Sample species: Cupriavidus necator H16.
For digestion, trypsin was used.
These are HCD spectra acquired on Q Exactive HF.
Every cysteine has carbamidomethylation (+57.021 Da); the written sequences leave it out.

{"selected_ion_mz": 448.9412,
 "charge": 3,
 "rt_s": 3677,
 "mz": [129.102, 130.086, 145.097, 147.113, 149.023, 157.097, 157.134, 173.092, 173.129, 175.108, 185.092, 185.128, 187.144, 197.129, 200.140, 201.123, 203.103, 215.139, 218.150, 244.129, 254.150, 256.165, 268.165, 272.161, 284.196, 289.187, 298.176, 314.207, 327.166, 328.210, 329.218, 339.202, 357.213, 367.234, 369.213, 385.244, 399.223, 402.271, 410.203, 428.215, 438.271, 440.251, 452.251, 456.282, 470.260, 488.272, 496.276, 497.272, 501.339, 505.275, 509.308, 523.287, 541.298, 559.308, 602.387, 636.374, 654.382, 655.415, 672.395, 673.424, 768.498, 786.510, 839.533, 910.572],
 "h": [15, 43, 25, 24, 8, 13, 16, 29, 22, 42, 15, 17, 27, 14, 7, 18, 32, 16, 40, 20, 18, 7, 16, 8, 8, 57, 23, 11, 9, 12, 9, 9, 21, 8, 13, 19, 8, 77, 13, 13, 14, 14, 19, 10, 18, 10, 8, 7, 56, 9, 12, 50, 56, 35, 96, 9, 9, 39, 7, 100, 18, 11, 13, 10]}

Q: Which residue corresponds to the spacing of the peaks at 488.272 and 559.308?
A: The gap comes to 71.036. The residue that fits is alanine (A), residue mass 71.037.

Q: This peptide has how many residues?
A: The peptide is 14 residues long.

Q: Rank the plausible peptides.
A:
1) TTLTAAIATVLAAK | almost certain

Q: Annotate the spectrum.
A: 129.102 [y1-H2O], 130.086 [y1-NH3], 145.097 [y3++], 147.113 [y1], 157.134 [internal-AI-CO], 173.092 [internal-TA], 175.108 [a2], 185.092 [b2-H2O], 185.128 [internal-AI], 187.144 [internal-TL-CO], 197.129 [internal-TL-H2O], 200.140 [y2-H2O], 201.123 [y2-NH3], 203.103 [b2], 215.139 [internal-TL], 218.150 [y2], 244.129 [internal-TAA], 256.165 [internal-AAI], 272.161 [y3-NH3], 284.196 [internal-VLA], 289.187 [y3], 298.176 [b3-H2O], 314.207 [internal-TVL], 328.210 [y7-H2O++], 357.213 [internal-LTAA], 385.244 [y4-NH3], 399.223 [b4-H2O], 402.271 [y4], 456.282 [y10-NH3++], 470.260 [b5-H2O], 488.272 [b5], 501.339 [y5], 541.298 [b6-H2O], 559.308 [b6], 602.387 [y6], 654.382 [b7-H2O], 655.415 [y7-H2O], 672.395 [b7], 673.424 [y7], 768.498 [y8-H2O], 786.510 [y8], 839.533 [y9-H2O], 910.572 [y10-H2O]

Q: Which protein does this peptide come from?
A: Elongation factor Tu (tuf1, Q0K5Z9), residues 26 to 39.

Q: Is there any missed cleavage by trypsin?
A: No, none.

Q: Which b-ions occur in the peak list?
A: b2, b5, b6 and b7.

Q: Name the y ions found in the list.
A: y1, y2, y3, y4, y5, y6, y7 and y8.